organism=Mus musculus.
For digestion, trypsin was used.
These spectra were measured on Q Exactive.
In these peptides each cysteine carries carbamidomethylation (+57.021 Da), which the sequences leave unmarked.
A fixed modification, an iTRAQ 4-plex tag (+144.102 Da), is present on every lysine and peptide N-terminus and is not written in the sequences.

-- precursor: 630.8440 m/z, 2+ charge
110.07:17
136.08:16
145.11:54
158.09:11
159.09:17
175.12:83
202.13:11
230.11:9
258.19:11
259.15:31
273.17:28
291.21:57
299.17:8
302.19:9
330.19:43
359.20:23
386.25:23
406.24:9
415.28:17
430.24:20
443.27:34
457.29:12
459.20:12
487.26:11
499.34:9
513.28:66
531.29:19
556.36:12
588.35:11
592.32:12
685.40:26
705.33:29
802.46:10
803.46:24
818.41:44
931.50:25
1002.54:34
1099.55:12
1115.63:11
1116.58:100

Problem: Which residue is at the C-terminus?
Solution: It is arginine (R).

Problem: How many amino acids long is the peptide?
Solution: Residues: 9.

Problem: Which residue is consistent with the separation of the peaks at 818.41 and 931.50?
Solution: gap=113.09; residue=leucine or isoleucine (L/I); residue mass=113.08

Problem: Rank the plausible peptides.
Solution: {"NAILTQWDR": "99%"}

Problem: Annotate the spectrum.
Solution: cleaved tag = 145.11, y1-NH3 = 158.09, imm W = 159.09, y1 = 175.12, b1 = 259.15, a2 = 302.19, b2 = 330.19, a3 = 415.28, b3 = 443.27, y3-NH3 = 459.20, b4 = 556.36, y5 = 705.33, y6 = 818.41, y7 = 931.50, y8 = 1002.54

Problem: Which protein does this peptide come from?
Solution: Flavin-containing monooxygenase 3 (Fmo3, P97501), residues 484 to 492; the same sequence is also encoded elsewhere (other genes: 1).

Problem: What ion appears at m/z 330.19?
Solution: m/z 330.19 represents b2, namely the first 2 residues (NA), charge 1+.